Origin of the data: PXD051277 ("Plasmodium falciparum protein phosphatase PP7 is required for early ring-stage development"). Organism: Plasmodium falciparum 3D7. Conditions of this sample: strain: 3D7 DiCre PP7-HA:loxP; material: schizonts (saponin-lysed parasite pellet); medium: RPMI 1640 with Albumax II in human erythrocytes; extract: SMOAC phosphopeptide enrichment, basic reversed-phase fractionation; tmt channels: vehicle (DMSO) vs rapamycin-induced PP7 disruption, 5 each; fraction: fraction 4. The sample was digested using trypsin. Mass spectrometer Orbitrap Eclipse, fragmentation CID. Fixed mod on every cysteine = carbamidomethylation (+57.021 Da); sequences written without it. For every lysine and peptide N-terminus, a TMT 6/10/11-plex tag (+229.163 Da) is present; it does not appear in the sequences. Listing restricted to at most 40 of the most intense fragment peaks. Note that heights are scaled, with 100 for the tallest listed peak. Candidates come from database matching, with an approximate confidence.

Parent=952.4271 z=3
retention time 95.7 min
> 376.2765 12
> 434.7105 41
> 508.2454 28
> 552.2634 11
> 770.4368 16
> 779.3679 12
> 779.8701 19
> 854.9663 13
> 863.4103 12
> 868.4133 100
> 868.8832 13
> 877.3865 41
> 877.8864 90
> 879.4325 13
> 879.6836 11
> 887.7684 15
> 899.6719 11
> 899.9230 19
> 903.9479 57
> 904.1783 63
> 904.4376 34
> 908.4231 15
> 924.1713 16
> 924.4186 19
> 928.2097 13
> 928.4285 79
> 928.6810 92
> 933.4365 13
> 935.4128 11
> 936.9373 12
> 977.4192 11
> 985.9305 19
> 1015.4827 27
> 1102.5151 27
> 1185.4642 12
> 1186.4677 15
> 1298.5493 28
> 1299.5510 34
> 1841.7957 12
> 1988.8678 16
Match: NTSNDS(+79.97)EQINNNLSFPNS(+79.97)NK (0.50) or NTS(+79.97)NDSEQINNNLSFPNS(+79.97)NK (0.25) or NT(+79.97)SNDSEQINNNLSFPNS(+79.97)NK (0.10)
The fragments leave the site open.
Species: Plasmodium falciparum; Observed mass: 2854.259 Da
Peak annotations, assuming the first: 868.4133 [y5] | 434.7105 [y5 2+] | 1299.5510 [b9 isotope] | 508.2454 [y6 2+] | 1298.5493 [b9] | 1015.4827 [y6] | 1102.5151 [y7] | 779.8701 [y11 2+ isotope] | 770.4368 [y5-H3PO4] | 1186.4677 [b8 isotope] | 1185.4642 [b8] | 376.2765 [y1] | 779.3679 [y11 2+]